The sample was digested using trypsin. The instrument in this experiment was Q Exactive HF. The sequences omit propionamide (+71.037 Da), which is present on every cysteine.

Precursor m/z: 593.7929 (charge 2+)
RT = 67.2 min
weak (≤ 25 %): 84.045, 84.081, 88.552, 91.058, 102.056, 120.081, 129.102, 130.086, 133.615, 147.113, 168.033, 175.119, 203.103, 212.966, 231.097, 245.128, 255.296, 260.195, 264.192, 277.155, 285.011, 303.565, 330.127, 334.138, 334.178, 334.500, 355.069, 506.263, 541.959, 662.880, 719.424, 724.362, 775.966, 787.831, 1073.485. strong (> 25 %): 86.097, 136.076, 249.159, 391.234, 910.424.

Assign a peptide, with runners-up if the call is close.
LYGEFADPFK - 0.99

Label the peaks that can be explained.
86.097 (Imm-L/I), 249.159 (a2), 136.076 (Imm-Y), 391.234 (y3), 910.424 (y8), 147.113 (y1), 129.102 (y1-H2O), 120.081 (Imm-F), 724.362 (y6), 277.155 (b2), 84.081 (Imm-K-NH3), 1073.485 (y9), 245.128 (PF internal), 334.178 (b3), 102.056 (Imm-E), 130.086 (y1-NH3), 334.138 (GEF internal), 84.045 (Imm-E-H2O), 506.263 (y4)